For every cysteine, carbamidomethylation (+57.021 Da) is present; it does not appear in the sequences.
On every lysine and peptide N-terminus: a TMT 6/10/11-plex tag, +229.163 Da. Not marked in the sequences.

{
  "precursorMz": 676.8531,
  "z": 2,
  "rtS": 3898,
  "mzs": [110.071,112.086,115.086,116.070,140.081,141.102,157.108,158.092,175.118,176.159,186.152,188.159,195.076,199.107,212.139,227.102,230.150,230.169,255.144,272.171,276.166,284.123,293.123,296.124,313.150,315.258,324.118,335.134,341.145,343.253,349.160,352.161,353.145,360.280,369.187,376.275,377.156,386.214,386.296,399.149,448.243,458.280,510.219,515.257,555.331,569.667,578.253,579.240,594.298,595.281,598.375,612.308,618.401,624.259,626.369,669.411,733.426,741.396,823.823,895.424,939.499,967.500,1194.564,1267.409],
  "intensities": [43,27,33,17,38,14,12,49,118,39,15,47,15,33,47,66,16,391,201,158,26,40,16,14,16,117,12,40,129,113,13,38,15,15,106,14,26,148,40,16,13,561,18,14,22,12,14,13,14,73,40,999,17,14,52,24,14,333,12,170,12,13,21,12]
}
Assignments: 175.118 [y1 +R], 272.171 [y2 +P], 386.214 [y3 +N], 515.257 [y4 +E], 612.308 [y5 +P], 895.424 [y8 +PAD], 343.253 [b1 +L], 458.280 [b2 +D], 555.331 [b3 +P], 626.369 [b4 +A], 741.396 [b5 +D], 157.108 [y1-18], 158.092 [y1-17], 255.144 [y2-17], 369.187 [y3-17], 594.298 [y5-18], 595.281 [y5-17], 315.258 [a1], 598.375 [a4], 199.107 [internal PE-28], 227.102 [internal PE], 284.123 [internal DPA], 341.145 [internal PEN], 399.149 [internal DPAD], 510.219 [internal PADPE], 624.259 [internal PADPEN], 112.086 [imm R-17], 230.169 [tag ion]
Candidate sequences:
1) LDPADPENPR	secure, 99%
Mass error: -1.4 ppm
Cleavages seen: 9 of 9
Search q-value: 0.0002
Protein: Proton-coupled zinc antiporter SLC30A1 (SLC30A1, Q9Y6M5)
Location: 204-213
Organism: Homo sapiens

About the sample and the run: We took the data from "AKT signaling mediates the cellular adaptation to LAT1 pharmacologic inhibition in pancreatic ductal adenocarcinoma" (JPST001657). Sample: Homo sapiens. The study asks how pancreatic cancer cells adapt to pharmacologic inhibition of the amino acid transporter LAT1. MIA PaCa-2 cells were treated with the LAT1 inhibitor JPH203, and a second experiment combined it with the AKT inhibitor MK-2206. Each experiment is one TMT-multiplexed set: the phosphoproteomics set was enriched by IMAC and run as several fractions, and the combination set was run as two runs. The sample: strain: MIA PaCa-2; material: cells. Digest: trypsin. The instrument used was Q Exactive.